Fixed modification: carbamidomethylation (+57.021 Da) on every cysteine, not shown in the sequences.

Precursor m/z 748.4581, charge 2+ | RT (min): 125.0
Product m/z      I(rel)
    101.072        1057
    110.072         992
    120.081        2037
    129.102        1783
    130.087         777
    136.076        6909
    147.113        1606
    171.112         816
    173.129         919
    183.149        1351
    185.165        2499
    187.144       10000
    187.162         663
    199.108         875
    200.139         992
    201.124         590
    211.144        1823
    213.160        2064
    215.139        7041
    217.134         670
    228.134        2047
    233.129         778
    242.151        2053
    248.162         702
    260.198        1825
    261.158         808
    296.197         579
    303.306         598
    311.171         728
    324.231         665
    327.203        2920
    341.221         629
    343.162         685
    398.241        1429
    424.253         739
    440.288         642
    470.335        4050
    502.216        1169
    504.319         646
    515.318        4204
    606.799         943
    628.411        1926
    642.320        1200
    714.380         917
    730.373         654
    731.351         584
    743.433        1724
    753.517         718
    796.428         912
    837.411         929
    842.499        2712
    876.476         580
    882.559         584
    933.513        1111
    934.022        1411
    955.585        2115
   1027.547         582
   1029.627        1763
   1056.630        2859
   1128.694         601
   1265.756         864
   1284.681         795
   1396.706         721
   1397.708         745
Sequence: VLNLTLVDLPGITK (fair); else VLNLTLVDLPGLTK (speculative)
Mass alone cannot separate the I and L versions.
Matched peaks, assuming the first: 515.318 is y5, 327.203 is b3, 1056.630 is y10, 842.499 is y8, 185.165 is a2, 955.585 is y9, 213.160 is b2, 129.102 is y1-H2O, 743.433 is y7, 147.113 is y1, 1265.756 is y12-H2O, 130.087 is y1-NH3, 248.162 is y2, 440.288 is b4, 341.221 is int. LNL

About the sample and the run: Peptides were generated by digestion with trypsin. Method used for fragmentation: HCD.